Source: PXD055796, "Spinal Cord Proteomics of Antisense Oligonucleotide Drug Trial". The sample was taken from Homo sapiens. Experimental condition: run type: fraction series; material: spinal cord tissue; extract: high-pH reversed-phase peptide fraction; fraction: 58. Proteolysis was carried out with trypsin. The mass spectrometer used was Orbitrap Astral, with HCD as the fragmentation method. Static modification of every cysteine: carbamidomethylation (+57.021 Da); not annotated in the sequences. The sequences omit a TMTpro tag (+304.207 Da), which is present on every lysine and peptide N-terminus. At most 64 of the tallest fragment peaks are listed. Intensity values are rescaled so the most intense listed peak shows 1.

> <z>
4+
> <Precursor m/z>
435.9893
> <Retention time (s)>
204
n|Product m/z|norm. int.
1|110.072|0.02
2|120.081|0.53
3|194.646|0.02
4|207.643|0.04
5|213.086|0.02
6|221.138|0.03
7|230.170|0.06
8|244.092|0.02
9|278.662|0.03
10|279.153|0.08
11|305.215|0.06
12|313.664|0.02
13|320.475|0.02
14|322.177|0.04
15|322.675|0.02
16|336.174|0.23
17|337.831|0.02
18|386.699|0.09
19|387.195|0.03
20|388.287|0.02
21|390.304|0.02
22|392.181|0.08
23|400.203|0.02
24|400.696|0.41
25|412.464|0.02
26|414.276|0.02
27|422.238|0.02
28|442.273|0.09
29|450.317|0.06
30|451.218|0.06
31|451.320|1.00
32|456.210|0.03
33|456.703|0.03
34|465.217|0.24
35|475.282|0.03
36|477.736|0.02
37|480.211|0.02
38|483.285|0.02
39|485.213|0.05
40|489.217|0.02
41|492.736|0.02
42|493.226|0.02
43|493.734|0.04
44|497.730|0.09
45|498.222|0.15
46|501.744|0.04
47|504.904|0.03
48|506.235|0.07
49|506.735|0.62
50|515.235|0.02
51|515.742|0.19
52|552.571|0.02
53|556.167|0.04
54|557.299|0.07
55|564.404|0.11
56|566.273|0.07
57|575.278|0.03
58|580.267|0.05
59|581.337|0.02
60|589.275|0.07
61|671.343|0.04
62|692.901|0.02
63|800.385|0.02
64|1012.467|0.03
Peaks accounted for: y1 +K (451.320), y2 +L (564.404), b1 +H (442.273), b2 +D (557.299), b2^2+ (279.153), b3 +N (671.343), b3^2+ (336.174), b4 +E (800.385), b4^2+ (400.696), b5^2+ +E (465.217), b6^2+ +T (515.742), b7^2+ +F (589.275), b4-NH3^2+ (392.181), b5-H2O^2+ (456.210), b5-NH3^2+ (456.703), b6-H2O (1012.467), b6-H2O^2+ (506.735), b7-H2O^2+ (580.267), a1 (414.276), internal NE (244.092), H immonium (110.072), F immonium (120.081), whole tag (305.215)
Putative IDs:
  HDNEETFLK | 99%
Modifications: only the fixed ones
Precursor error: -3.4 ppm
Share of listed intensity explained: 73%
Cleavages seen: 8 of 8
Protein: Albumin (ALB, P02768)
Location: 152-160
Species: Homo sapiens
Cleavage: one end was not made by the enzyme
Residues whose order the peaks leave open: none